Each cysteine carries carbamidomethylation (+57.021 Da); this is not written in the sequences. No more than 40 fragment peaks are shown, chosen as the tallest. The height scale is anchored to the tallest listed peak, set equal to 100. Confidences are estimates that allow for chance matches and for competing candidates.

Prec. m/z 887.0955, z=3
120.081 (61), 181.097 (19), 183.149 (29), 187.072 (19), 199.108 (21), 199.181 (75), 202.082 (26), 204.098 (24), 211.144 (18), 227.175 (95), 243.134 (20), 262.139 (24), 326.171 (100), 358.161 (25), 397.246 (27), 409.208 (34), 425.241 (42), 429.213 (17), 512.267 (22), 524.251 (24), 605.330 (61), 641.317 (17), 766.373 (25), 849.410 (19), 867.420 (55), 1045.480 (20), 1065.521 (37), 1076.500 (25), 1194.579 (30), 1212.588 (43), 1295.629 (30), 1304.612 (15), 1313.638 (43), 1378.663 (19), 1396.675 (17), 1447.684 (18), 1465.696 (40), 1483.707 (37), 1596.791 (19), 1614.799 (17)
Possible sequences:
#1 KHEELETPTFTTSIPIDVSENSNA: 0.90
Modifications: none
Formula: C114H179N29O44
Monoisotopic mass: 2658.2661 Da
Error: -0.5 ppm
Share of listed intensity explained: 65%
Observed mass: 2658.265 Da
Specificity: one end was not made by the enzyme
Peak identities: 204.10 = y2 | 1045.48 = y10 | 1447.68 = y14 | 524.25 = b4 | 766.37 = b6 | 867.42 = b7 | 1065.52 = b9 | 1212.59 = b10 | 1313.64 = b11 | 1614.80 = b14 | 187.07 = y2-NH3 | 849.41 = b7-H2O | 1194.58 = b10-H2O | 1295.63 = b11-H2O | 1396.68 = b12-H2O | 1483.71 = b13-H2O | 1596.79 = b14-H2O | 181.10 = int TP-H2O | 183.15 = int IP-CO | 199.11 = int TP | 202.08 = int NS | 211.14 = int IP | 243.13 = int EL | 326.17 = int PID | 425.24 = int PIDV | 512.27 = int PIDVS | 641.32 = int PIDVSE | 120.08 = imm F

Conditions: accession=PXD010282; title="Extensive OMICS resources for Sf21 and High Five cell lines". The study covers Spodoptera frugiperda and Trichoplusia ni. Conditions of this sample: strain: Sf21; material: cells; extract: tryptic peptides, high pH reversed-phase prefractionated; method: MaxQuant Andromeda peak list, HCD FTMS. Cleaved with trypsin. Note that fragments of known charge are reported as if singly charged.